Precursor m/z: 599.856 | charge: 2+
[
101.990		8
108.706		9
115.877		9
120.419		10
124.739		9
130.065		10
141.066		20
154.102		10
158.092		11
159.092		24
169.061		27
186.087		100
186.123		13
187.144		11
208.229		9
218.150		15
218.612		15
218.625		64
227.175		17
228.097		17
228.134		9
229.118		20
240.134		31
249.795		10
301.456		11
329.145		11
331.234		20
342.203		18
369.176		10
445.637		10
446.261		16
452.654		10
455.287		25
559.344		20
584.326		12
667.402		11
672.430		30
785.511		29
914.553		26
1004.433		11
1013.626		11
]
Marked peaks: y2 +AK = 218.15; y3 +I = 331.23; y4 +D = 446.26; y5 +I = 559.34; y6 +I = 672.43; y7 +L = 785.51; y8 +E = 914.55; y9 +V = 1013.63; b2 +AN = 186.09; b2-NH3 = 169.06; a2 = 158.09; int. LI = 227.18; int. VE = 229.12; int. VEL = 342.20; int. VELI = 455.29
Shortlist:
1) ANVELIIDIAK | low, 50%
2) ANVELILDIAK | low, 50%
These differ only by I and L, which have the same mass.
Precursor neutral mass: 1197.697 Da

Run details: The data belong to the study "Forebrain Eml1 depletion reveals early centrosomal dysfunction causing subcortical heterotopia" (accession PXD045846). The sample derives from Mus musculus. Sample conditions: strain: Neuro2A; material: cells; genotype: BioID-EML1 T243A mutant; treatment: biotin; dose: 0.05 mM; extract: streptavidin pull-down of biotinylated proteins. Enzyme used for proteolysis: trypsin. Spectra from Q Exactive, fragmentation method HCD.